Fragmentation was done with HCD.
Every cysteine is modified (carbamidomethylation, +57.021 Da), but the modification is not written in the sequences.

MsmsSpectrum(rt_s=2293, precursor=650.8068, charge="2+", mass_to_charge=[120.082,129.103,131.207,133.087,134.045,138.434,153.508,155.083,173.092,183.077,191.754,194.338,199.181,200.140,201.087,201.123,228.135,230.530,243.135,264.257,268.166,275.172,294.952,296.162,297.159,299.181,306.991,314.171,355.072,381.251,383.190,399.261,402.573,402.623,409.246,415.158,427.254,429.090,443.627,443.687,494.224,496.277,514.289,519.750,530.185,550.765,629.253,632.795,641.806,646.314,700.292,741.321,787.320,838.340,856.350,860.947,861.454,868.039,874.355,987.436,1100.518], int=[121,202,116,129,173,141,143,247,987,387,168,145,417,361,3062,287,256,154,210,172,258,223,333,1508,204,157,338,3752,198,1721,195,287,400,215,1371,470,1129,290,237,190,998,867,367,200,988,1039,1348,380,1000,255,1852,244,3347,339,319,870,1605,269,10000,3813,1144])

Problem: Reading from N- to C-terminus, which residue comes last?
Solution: Aspartate (D).

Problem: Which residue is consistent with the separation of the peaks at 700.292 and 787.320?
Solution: The residue mass of serine (S) is 87.032, which matches the gap of 87.028.

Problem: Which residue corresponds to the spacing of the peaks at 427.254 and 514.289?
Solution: Measured gap 87.035 versus residue mass 87.032: a match to serine (S).

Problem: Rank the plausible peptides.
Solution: EALLSSAVDHGSD
Reliability: very strong
Alternative assignments: nothing close

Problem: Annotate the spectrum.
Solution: 134.045 (y(1)), 415.158 (y(4)), 530.185 (y(5)), 629.253 (y(6)), 700.292 (y(7)), 787.320 (y(8)), 874.355 (y(9)), 987.436 (y(10)), 494.224 (y(10)^2), 1100.518 (y(11)), 550.765 (y(11)^2), 201.087 (b(2)), 314.171 (b(3)), 427.254 (b(4)), 514.289 (b(5)), 856.350 (y(9)-18), 183.077 (b(2)-18), 296.162 (b(3)-18), 409.246 (b(4)-18), 496.277 (b(5)-18), 173.092 (a(2)), 399.261 (a(4)), 641.806 (precursor-18^2), 201.123 (LS internal)